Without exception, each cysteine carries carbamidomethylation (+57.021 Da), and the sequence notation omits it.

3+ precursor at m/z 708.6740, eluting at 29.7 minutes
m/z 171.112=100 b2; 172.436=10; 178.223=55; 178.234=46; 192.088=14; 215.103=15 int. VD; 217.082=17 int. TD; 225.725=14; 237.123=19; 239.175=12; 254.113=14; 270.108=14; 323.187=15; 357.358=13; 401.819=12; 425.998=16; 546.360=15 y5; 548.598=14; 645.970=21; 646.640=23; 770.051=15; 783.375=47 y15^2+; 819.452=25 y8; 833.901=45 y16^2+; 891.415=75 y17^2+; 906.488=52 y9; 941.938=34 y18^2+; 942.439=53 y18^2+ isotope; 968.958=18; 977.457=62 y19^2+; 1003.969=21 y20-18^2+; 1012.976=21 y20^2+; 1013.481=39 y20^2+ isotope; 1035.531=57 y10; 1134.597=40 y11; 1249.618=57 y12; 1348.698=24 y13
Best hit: VAATDTGCVDVESGSESALKK
Confidence: secure
Molecular formula: C86H146N24O36S | Precursor error: -2.4 ppm | Explained intensity: 70% | Precursor neutral mass: 2123.000 Da

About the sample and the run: Source species: Magallana hongkongensis. Conditions of this sample: material: larval shell; time: larva. Digested with trypsin. Fragmentation: HCD; instrument: Orbitrap Fusion Lumos.